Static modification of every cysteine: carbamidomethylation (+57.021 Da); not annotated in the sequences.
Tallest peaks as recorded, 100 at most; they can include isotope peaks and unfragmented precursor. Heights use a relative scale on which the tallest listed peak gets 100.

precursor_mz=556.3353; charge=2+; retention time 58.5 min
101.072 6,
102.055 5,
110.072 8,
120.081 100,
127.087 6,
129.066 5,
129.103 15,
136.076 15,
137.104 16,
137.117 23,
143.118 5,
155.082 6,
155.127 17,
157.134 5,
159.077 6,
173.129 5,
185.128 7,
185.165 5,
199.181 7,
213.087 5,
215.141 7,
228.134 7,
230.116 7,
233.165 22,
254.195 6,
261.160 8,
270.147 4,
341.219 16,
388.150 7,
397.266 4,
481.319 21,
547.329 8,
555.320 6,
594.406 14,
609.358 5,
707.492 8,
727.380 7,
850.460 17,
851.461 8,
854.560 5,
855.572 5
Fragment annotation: {"101.072": "a1", "102.055": "immonium E", "120.081": "immonium F", "137.117": "y1-H2O", "155.127": "y1", "228.134": "int. IN", "230.116": "a2", "233.165": "int. FL-CO", "254.195": "y2", "261.160": "int. FL", "341.219": "int. LIN", "388.150": "b3-NH3", "481.319": "y4", "547.329": "precursor-H2O++", "594.406": "y5", "707.492": "y6", "727.380": "b6-H2O", "854.560": "y7"}
Peptide matches:
1) QEFLINLVK(+8.01)	99%
PTMs: a heavy SILAC label on K9; Molecular formula: C46[13C]6H86N10[15N]2O14; Calculated mass: 1110.6528 Da; Bond coverage: 6 of 8; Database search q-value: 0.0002; Protein match: Alpha-fetoprotein (AFP, P02771); Residues the ladder does not order: Q1-E2, N6-L7

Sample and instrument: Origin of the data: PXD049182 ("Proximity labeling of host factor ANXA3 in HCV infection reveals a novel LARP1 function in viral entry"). Sample conditions: organism: Homo sapiens; hepatitis C virus; strain: Huh7.5; material: cell lysate streptavidin pull-down; extract: biotinylated proteins, streptavidin enrichment, in-gel trypsin digest. For digestion, trypsin was used. How were the spectra acquired? On Q Exactive, using HCD.